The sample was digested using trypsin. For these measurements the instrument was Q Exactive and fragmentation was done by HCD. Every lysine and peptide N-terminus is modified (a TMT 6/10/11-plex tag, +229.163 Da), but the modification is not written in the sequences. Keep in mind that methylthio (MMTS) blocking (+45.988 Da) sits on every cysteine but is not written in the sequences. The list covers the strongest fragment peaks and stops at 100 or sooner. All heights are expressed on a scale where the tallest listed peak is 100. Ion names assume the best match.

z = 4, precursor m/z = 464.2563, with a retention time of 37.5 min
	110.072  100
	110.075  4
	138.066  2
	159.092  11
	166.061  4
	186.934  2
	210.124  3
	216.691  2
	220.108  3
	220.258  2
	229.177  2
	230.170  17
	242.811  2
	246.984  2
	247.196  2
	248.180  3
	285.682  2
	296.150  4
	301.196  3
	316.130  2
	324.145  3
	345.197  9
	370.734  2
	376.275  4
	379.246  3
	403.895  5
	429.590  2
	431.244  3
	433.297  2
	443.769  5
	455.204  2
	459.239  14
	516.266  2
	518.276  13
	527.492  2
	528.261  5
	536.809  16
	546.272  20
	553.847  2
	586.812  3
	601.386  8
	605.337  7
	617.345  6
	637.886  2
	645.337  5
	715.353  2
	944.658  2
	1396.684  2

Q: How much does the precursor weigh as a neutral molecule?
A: 1852.996 Da [(m/z − 1.00728) × 4].

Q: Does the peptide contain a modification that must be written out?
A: None to report.

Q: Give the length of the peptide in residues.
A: Length: 11 residues.

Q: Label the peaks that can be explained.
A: {"imm H": 110.072, "b3": 546.272, "tag ion": 230.170, "y6++": 536.809, "b2": 459.239, "a3": 518.276, "imm W": 159.092, "b1": 345.197, "y3": 601.386, "y7++": 605.337, "a4": 617.345, "b4": 645.337, "y7+++": 403.895, "y5++": 443.769, "b3-H2O": 528.261, "y1": 376.275, "int(HW-CO)": 296.150, "a2": 431.244, "y4++": 379.246, "y3++": 301.196, "int(HW)": 324.145, "y4-NH3++": 370.734, "int(WE)": 316.130}

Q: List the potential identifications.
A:
* DNSVHWERPQK | high

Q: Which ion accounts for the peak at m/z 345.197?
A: You are looking at b1 at m/z 345.197, which corresponds to the first residue (D), charge 1+.

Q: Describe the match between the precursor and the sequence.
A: The expected m/z is 464.2560, making the error +0.6 ppm.

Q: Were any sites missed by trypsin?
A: No.